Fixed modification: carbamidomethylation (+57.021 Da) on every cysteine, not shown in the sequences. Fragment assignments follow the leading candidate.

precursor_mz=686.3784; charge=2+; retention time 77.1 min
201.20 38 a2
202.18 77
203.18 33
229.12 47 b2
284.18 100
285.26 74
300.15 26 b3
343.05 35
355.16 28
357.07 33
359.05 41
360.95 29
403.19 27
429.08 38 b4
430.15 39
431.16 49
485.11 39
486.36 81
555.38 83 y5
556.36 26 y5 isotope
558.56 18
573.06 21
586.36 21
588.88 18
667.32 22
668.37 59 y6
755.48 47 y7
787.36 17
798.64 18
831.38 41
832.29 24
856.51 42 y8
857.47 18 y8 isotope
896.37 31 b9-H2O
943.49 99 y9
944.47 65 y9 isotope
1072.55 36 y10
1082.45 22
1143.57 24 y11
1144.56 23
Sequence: LDAESTSLPLAVR
Chance of being right: 0.99
Molecular formula: C59H102N16O21; Precursor mass error: +1.2 ppm; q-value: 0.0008; Protein: SEC24 homolog C, COPII coat complex component (sec24c, A0A0R4IAZ9); Position in protein: 1163-1175; Species: Danio rerio; Order not fixed by the main ion series: L1-D2, P9-R13

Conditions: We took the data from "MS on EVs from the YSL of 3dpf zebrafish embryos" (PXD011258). The sample material stems from Danio rerio. Embryos dissociated with collagenase I; exosomes isolated from supernatant by ultracentrifugation; GFP-trap enrichment; nanoLC C18 100 min gradient on Orbitrap Fusion, HCD with ion trap MS2. Proteins were subjected to digestion with trypsin. Setup: LTQ Orbitrap, HCD. Expect fragment mass errors of up to 0.5 m/z.